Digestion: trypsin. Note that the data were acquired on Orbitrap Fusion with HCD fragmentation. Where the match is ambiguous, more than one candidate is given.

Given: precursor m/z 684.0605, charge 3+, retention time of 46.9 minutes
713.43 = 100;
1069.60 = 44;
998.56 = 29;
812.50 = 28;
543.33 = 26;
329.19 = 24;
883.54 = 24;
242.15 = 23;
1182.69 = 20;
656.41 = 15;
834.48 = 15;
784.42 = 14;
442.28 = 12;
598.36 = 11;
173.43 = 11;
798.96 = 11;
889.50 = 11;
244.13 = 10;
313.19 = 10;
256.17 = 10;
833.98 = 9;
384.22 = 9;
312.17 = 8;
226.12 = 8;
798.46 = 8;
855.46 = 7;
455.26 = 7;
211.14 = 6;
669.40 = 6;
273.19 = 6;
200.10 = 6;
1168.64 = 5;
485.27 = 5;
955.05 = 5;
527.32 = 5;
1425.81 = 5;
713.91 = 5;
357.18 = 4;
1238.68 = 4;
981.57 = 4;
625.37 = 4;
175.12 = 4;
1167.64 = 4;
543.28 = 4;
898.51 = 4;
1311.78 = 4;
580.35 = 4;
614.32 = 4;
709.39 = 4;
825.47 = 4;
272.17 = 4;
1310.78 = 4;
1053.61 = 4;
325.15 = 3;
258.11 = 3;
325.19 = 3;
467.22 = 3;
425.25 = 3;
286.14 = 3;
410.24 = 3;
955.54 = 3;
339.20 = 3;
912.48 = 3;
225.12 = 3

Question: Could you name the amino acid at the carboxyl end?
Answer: Arginine (R)

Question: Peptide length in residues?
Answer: 21 amino acid residues.

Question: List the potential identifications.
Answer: AALQAGIDKLADAVGLTLGPR
P(correct): 99%

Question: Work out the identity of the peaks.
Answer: 713.43 y7; 1069.60 y11; 998.56 y10; 812.50 y8; 543.33 y5; 329.19 y3; 883.54 y9; 242.15 internal-LQ; 1182.69 y12; 656.41 y6; 834.48 y17++ iso1; 442.28 y4; 798.96 y16++ iso1; 889.50 y18-NH3++; 244.13 internal-DK; 313.19 internal-ALQ; 256.17 b3; 833.98 y17++; 384.22 b4; 312.17 y3-NH3; 798.46 y16++; 455.26 b5; 200.10 internal-QA; 1168.64 b12 iso1; 1425.81 y14; 357.18 internal-AGID; 1238.68 b13; 981.57 b10; 625.37 b7; 175.12 y1; 1167.64 b12; 1311.78 y13 iso1; 272.17 y2; 1310.78 y13; 258.11 internal-ADA; 425.25 y4-NH3; 286.14 internal-GID

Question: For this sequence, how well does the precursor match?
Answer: Theory gives m/z 684.0600; the error is then +0.7 ppm.